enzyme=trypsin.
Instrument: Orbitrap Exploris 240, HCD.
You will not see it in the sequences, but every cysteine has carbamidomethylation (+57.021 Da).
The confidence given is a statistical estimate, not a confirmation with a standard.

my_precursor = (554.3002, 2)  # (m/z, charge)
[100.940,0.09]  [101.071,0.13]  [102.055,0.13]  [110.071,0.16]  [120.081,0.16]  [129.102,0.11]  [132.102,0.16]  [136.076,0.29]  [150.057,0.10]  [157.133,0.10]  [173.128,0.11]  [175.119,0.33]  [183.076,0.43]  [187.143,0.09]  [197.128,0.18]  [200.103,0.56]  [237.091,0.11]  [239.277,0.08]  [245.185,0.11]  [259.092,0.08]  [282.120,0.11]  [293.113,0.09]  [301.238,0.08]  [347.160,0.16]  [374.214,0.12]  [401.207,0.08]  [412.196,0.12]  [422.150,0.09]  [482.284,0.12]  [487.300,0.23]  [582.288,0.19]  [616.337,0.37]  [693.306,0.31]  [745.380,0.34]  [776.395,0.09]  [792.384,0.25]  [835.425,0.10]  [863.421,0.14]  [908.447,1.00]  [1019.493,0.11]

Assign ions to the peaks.
132.102: y1 +L
245.185: y2 +L
282.120: b3 +GSH
693.306: b6 +PWQ
347.160: b6++
792.384: b7 +V
863.421: b8 +A
835.425: a8
101.071: immonium Q
110.071: immonium H

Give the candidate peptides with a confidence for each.
GSHPWQVALL, probability 0.99

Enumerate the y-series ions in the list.
y1 and y2.

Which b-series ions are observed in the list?
b3, b6, b7 and b8.

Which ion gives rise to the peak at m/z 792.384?
Ion b7 is the peak at m/z 792.384: the first 7 residues (GSHPWQV), charge 1+.